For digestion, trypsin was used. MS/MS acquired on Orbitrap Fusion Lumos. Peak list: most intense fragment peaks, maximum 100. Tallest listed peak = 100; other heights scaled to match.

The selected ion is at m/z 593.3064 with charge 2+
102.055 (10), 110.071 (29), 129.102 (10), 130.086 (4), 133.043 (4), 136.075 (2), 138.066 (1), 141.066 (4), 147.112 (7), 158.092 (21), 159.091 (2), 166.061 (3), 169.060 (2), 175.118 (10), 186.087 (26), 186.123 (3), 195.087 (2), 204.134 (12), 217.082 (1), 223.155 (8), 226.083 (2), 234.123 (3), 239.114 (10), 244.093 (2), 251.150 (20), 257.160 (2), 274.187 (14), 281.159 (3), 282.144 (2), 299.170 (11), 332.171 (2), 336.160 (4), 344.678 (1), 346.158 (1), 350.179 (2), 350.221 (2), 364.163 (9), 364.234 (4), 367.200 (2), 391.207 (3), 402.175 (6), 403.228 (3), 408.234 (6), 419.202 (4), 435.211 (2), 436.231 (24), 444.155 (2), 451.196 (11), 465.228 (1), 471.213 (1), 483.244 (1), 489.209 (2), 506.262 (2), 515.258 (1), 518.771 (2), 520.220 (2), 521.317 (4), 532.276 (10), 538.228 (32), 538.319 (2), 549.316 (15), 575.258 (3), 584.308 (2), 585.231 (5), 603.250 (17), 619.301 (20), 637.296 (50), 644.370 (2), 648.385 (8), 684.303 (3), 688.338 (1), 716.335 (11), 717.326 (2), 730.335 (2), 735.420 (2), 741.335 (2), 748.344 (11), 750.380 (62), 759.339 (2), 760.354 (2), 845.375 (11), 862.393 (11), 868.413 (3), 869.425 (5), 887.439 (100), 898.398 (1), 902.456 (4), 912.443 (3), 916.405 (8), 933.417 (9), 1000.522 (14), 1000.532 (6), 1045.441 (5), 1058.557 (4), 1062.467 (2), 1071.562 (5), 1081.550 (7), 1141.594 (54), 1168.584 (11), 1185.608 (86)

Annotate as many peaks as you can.
147.112 → y1 +K
204.134 → y2 +G
364.163 → y3 +C[+57.0215]
451.196 → y4 +S
538.228 → y5 +S
637.296 → y6 +V
750.380 → y7 +L
887.439 → y8 +H
1000.522 → y9 +L
1071.562 → y10 +A
186.087 → b2 +NA
299.170 → b3 +L
436.231 → b4 +H
549.316 → b5 +L
648.385 → b6 +V
735.420 → b7 +S
129.102 → y1-H2O
130.086 → y1-NH3
186.123 → y2-H2O
520.220 → y5-H2O
869.425 → y8-H2O
169.060 → b2-NH3
281.159 → b3-H2O
282.144 → b3-NH3
419.202 → b4-NH3
158.092 → a2
408.234 → a4
521.317 → a5
1185.608 → precursor
223.155 → int. LH-CO
251.150 → int. LH
350.221 → int. HLV
364.234 → int. LHL
110.071 → imm. H
133.043 → imm. C(cam)

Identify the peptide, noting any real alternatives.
{"NALHLVSSC[+57.0215]GK": 0.99}